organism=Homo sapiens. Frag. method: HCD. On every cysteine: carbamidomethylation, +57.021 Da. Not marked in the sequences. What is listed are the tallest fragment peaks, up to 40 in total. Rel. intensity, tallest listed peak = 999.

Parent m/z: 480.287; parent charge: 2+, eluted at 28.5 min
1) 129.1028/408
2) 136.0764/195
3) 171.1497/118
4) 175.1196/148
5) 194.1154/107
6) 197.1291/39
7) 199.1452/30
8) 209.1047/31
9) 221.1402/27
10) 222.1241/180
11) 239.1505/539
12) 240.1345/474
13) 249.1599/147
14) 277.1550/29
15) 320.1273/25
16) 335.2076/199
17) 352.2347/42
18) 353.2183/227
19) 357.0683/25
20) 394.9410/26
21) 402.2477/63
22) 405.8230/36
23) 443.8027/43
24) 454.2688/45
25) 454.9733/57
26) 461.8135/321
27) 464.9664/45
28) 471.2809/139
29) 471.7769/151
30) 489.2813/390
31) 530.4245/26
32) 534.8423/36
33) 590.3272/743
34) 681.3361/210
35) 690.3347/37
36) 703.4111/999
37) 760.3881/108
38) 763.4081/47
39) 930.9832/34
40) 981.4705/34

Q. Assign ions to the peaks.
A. [(175.1196, "y1 +R"), (402.2477, "y3 +NL"), (489.2813, "y4 +S"), (590.3272, "y5 +T"), (703.4111, "y6 +L"), (239.1505, "b2-H2O"), (240.1345, "b2-NH3"), (352.2347, "b3-H2O"), (353.2183, "b3-NH3"), (454.2688, "b4-NH3"), (471.2809, "precursor-H2O++"), (471.7769, "precursor-NH3++")]

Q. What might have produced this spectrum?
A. QKLTSNLR [0.99]

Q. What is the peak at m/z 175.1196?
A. For m/z 175.1196, the assignment is y1: the last residue (R), charge 1+.

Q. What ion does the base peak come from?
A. What appears at m/z 703.4111 is y6, namely the last 6 residues (LTSNLR), charge 1+.

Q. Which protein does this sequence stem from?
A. Leucine-rich repeat-containing protein 57 (LRRC57, Q8N9N7), residues 34 to 41.